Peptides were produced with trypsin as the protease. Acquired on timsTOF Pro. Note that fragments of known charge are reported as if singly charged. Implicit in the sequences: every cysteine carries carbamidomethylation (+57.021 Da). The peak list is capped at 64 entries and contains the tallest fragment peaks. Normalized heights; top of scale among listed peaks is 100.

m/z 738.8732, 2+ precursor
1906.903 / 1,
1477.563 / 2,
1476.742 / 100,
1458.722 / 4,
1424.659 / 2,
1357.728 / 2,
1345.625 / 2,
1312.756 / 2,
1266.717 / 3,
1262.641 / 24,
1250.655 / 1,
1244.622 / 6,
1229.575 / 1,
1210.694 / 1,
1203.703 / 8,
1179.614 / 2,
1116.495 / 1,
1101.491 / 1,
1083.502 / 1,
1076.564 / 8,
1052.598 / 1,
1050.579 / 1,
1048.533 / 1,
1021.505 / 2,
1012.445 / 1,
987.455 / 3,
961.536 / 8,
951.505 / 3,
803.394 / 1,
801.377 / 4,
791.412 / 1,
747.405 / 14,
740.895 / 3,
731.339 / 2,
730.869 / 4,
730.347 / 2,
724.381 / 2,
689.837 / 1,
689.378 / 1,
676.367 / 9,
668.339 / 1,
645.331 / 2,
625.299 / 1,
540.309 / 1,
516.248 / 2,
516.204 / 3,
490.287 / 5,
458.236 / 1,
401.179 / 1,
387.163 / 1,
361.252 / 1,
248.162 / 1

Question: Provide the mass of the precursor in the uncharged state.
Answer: The value is 1475.732 Da, the product of (m/z − 1.00728) and 2.

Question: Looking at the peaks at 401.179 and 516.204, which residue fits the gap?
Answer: Measured gap 115.025 versus residue mass 115.027: a match to aspartate (D).

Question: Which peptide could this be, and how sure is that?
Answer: VDWDK(hib)AWEITK
Confidence: 90%
Next best: none in contention

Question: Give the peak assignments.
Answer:
248.162	y2
490.287	y4
676.367	y5
747.405	y6
961.536	y7
1076.564	y8
1262.641	y9
401.179	b3
516.204	b4
730.347	b5
801.377	b6
987.455	b7
1116.495	b8
1229.575	b9
1244.622	y9-H2O
1476.742	prec
387.163	internal AWE
516.248	internal WDK(hib)